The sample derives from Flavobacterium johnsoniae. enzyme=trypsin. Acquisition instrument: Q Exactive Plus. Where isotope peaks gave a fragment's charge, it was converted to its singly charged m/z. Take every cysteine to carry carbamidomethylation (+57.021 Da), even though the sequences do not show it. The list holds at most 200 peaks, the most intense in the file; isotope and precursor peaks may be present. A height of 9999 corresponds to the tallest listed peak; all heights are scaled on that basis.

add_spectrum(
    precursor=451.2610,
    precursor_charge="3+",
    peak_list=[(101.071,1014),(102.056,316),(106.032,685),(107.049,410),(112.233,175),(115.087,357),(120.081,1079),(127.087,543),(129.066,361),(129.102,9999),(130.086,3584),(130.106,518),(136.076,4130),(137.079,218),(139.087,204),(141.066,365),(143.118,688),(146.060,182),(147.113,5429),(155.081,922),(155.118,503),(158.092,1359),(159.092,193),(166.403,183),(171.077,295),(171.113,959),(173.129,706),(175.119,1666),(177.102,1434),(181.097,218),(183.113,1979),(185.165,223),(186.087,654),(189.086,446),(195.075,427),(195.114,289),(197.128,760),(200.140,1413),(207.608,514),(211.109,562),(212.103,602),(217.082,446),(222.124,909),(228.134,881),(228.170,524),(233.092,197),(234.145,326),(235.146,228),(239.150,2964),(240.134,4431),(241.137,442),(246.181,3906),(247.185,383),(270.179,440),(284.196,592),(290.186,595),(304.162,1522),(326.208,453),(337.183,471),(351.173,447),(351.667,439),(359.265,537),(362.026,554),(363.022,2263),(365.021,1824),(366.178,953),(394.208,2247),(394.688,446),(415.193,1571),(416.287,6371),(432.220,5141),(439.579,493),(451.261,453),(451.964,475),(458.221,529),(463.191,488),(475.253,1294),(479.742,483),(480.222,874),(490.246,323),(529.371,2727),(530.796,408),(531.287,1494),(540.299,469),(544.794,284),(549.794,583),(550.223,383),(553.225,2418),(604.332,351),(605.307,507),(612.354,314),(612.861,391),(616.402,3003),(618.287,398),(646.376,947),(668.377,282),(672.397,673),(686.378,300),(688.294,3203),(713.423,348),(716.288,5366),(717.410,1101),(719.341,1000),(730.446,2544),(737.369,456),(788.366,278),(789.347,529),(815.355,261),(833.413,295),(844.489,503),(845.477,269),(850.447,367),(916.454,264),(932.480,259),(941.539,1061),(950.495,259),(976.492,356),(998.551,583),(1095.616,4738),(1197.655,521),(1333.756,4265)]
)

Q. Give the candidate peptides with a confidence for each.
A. QKPGPNNSLGLVK
Estimated confidence: firm

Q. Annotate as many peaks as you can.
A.
- 147.113: y1
- 246.181: y2
- 359.265: y3
- 416.287: y4
- 529.371: y5
- 616.402: y6
- 730.446: y7
- 844.489: y8
- 941.539: y9
- 1095.616: y11
- 612.354: y12^2
- 129.102: y1-H2O
- 130.086: y1-NH3
- 228.170: y2-H2O
- 713.423: y7-NH3
- 239.150: b2-H2O
- 240.134: b2-NH3
- 120.081: b2-H2O^2
- 337.183: b3-NH3
- 394.208: b4-NH3
- 605.307: b6-NH3
- 719.341: b7-NH3
- 976.492: b10-NH3
- 544.794: b11-H2O^2
- 101.071: a1
- 451.261: prec^3
- 270.179: int(GLV)
- 284.196: int(LGL)
- 366.178: int(PGPN)
- 480.222: int(PGPNN)
- 130.106: y1-H2O+i
- 241.137: b2-NH3+i
- 247.185: y2+i
- 612.861: y12^2+i

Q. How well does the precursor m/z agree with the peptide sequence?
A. Error in ppm: -0.6 (calculated m/z 451.2613).

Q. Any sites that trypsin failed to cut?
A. It has none.